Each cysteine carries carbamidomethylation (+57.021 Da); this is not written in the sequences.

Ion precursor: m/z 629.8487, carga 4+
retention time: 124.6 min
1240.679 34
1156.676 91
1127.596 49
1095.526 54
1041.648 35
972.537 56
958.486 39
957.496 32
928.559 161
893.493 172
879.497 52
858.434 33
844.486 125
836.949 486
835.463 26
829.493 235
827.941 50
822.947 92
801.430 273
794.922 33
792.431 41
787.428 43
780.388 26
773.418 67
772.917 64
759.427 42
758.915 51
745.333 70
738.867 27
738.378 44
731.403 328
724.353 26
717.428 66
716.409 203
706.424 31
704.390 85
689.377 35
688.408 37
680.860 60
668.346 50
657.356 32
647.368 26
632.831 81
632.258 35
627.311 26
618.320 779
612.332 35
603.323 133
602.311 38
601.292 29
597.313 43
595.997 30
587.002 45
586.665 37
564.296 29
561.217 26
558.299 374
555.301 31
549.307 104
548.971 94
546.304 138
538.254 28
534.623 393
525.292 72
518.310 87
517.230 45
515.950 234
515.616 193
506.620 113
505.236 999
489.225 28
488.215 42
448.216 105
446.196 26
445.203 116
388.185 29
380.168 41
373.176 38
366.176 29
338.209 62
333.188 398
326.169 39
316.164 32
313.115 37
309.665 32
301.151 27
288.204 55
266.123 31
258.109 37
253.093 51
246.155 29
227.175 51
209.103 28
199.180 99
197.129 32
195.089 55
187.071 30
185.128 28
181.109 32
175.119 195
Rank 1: [Gln->pyro-Glu]-QLIAHGLLVIDHGGHGALLLGDSAR
Confidence in the match: confident
Precursor mass error: -0.1 ppm | Explained intensity: 77% | Bond coverage: 20 of 24 | From protein: DNA helicase RecQ (recQ, Q1LI26) | Residues: 495-519 | Species: Cupriavidus metallidurans | Residues whose order the peaks leave open: Q1-I3, A4-H5
Assignments:
175.119	y1
181.109	AH-CO internal
185.128	IA internal
195.089	HG internal
197.129	a2
199.180	LI-CO internal
209.103	AH internal
227.175	LI internal
246.155	y2
253.093	DH internal
266.123	AHG internal
301.151	y6-NH3(2+)
309.665	y6(2+)
316.164	y3-NH3
333.188	y3
338.209	b3
366.176	IDH internal
448.216	y4
488.215	y5-NH3
505.236	y5
515.616	b15(3+)
515.950	b15(3+) iso1
518.310	a5
534.623	b16(3+)
546.304	b5
555.301	y11(2+)
558.299	b17(3+)
595.997	b18(3+)
601.292	y6-NH3
603.323	b6
612.332	y13(2+)
618.320	y6
647.368	b12(2+)
680.860	y14(2+)
704.390	b14(2+)
716.409	b7
731.403	y7
738.378	y15(2+)
772.917	b15(2+)
773.418	b15(2+) iso1
792.431	b16-H2O(2+)
794.922	y16(2+)
801.430	b16(2+)
827.941	b17-H2O(2+)
829.493	b8
836.949	b17(2+)
844.486	y8
893.493	b18(2+)
928.559	b9
972.537	y10
1041.648	b10
1127.596	b23-NH3(2+)
1156.676	b11

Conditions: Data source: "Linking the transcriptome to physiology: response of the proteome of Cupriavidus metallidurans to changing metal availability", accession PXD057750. The sample material stems from Cupriavidus metallidurans CH34. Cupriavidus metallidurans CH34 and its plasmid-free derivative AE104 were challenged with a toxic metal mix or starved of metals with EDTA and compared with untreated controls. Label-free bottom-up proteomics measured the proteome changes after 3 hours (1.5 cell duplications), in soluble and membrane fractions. Cleavage enzyme: trypsin. Data were collected with HCD fragmentation on Orbitrap Exploris 480.